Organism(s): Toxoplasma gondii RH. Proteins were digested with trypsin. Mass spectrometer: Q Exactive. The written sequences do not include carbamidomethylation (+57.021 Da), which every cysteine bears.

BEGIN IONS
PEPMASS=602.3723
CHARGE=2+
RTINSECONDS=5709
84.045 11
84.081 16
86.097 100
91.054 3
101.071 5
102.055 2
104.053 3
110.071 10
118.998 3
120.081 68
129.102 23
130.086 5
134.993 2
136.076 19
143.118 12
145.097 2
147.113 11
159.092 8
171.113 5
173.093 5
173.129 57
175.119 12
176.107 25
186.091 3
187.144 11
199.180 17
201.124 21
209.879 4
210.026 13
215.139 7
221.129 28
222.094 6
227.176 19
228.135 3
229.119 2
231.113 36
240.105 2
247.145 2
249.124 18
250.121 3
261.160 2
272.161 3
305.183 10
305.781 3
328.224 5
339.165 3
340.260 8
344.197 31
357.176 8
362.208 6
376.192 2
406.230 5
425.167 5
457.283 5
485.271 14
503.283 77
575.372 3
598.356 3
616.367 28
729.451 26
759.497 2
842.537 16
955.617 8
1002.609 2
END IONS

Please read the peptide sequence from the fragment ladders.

The 2+ precursor ion, m/z 602.3723, has neutral mass 1202.730 Da.

y series, reading in from the C-terminus, initial value water plus a proton (19.018):
y1 147.113: +128.095 = K
y3 305.183: +158.070 = a mass that would fit A + S, or G + T
y4 406.230: +101.047 = T
y5 503.283: +97.053 = P
y6 616.367: +113.084 = L/I
y7 729.451: +113.084 = L/I
y8 842.537: +113.086 = L/I
y9 955.617: +113.080 = L/I
Difference between MH+ and the last y ion: 248.12 = a mass that would fit F + T

Series: b; read from: N-terminus; start: a proton (1.007):
b2 249.124: +248.117 = a mass that would fit F + T
b3 362.208: +113.084 = L/I

That gives {248.117}LLLLPT{158.070}K; these steps do not settle the rest. Each L may be isoleucine.

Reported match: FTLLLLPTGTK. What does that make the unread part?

Gap 248.117 -> FT (248.116)
Gap 158.070 -> GT (158.069)
Calculated mass 1202.727 Da; observed 1202.730 Da.

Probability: 99%
Annotation:
- 84.08: imm(K-NH3)
- 86.10: imm(L/I)
- 120.08: imm(F)
- 129.10: y1-H2O
- 130.09: y1-NH3
- 147.11: y1
- 187.14: int. TL-CO
- 199.18: int. LL-CO
- 215.14: int. TL
- 221.13: a2
- 227.18: int. LL
- 231.11: b2-H2O
- 249.12: b2
- 305.18: y3
- 328.22: int. TLL
- 340.26: int. LLL
- 344.20: b3-H2O
- 357.18: int. PTGT
- 362.21: b3
- 406.23: y4
- 457.28: b4-H2O
- 485.27: y5-H2O
- 503.28: y5
- 598.36: y6-H2O
- 616.37: y6
- 729.45: y7
- 842.54: y8
- 955.62: y9